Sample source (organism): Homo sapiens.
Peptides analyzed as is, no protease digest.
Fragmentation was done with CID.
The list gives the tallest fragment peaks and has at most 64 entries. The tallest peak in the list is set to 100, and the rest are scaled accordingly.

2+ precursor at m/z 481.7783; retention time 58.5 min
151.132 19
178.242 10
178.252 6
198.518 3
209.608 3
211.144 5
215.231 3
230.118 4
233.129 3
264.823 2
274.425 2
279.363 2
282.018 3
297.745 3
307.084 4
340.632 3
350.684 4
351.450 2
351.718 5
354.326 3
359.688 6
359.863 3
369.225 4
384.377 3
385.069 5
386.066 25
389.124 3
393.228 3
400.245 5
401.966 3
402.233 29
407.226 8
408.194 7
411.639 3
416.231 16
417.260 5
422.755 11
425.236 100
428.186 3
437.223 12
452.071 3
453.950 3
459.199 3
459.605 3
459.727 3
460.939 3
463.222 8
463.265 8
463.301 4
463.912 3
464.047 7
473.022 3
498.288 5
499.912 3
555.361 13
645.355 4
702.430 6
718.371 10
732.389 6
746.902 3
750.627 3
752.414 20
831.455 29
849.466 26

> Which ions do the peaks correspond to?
{"752.41": "y6", "849.47": "y7 +P", "425.24": "y7^2", "211.14": "b2 +IP", "498.29": "b4 +MR", "645.36": "b5 +F", "732.39": "b6 +S", "831.46": "b7 +V", "416.23": "b7^2", "407.23": "b7-18^2", "718.37": "internal-PMRFSV"}

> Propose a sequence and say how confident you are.
IPMRFSVL [99%]

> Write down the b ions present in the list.
b2, b4, b5, b6 and b7.

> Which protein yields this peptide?
Tudor-interacting repair regulator protein (NUDT16L1, Q9BRJ7), residues 44 to 51.

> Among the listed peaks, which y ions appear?
y6 and y7.